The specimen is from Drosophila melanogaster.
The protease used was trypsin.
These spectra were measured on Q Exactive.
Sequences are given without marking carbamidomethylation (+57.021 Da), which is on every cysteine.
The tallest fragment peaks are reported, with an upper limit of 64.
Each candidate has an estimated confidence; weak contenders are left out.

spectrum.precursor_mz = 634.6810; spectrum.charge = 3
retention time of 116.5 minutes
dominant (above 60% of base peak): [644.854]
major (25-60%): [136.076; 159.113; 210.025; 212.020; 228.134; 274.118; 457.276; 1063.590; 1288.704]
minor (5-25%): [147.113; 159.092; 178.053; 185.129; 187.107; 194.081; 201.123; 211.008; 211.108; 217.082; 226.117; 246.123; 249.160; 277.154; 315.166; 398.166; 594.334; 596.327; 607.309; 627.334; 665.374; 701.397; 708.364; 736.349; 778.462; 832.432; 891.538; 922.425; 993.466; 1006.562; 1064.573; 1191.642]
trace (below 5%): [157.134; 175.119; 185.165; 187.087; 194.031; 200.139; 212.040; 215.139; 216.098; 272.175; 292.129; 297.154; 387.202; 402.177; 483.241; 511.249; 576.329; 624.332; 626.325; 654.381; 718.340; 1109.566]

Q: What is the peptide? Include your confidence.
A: VQSWLPQGDILAHPNVK
Est. probability: 0.99

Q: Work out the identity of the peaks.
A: 147.113 y1, 157.134 int LA-28, 159.092 immonium W, 185.129 int LA, 200.139 a2, 211.108 b2-17, 216.098 int QS, 226.117 int PQ, 228.134 b2, 246.123 int SW-28, 274.118 int SW, 297.154 b3-18, 315.166 b3, 387.202 int SWL, 398.166 int PQGD, 402.177 int QSW, 457.276 y4, 511.249 int PQGDI, 594.334 y5, 596.327 y11(2+), 624.332 int PQGDIL, 644.854 y12(2+), 665.374 y6, 701.397 y13(2+), 778.462 y7, 891.538 y8, 1006.562 y9, 1063.590 y10, 1191.642 y11, 1288.704 y12

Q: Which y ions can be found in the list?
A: y1, y4, y5, y6, y7, y8, y9, y10, y11, y12 and y13.

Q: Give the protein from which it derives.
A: UDP-glucuronosyltransferase (Ugt49B1, Q9W2J4), residues 355 to 371.

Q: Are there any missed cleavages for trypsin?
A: There are none.